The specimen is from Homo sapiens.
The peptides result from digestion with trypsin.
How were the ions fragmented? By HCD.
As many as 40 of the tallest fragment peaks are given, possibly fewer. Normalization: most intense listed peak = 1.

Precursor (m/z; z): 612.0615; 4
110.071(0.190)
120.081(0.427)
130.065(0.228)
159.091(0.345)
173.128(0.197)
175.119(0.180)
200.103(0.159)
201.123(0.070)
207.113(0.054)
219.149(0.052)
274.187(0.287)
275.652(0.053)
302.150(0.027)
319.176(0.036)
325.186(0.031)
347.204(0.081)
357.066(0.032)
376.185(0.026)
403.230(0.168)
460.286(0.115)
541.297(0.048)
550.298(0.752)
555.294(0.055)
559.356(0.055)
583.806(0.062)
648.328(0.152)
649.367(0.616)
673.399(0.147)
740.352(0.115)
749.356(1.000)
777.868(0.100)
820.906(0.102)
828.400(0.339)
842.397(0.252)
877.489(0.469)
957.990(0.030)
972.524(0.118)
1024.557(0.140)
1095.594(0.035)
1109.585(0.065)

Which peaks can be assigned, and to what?
* 175.119 = y(1)
* 274.187 = y(2)
* 403.230 = y(3)
* 550.298 = y(4)
* 275.652 = y(4)++
* 649.367 = y(5)
* 325.186 = y(5)++
* 740.352 = y(19)+++
* 972.524 = b(9)
* 1109.585 = b(10)
* 555.294 = b(10)++
* 583.806 = b(11)++
* 648.328 = b(12)++
* 749.356 = b(14)++
* 842.397 = b(15)++
* 376.185 = internal-VFE
* 110.071 = H immonium
* 120.081 = F immonium
* 159.091 = W immonium

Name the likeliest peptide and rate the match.
ILYRPSGANHGESDWLVFEVR - 99%

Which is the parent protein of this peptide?
Roundabout homolog 1 (ROBO1, Q9Y6N7), residues 709 to 729.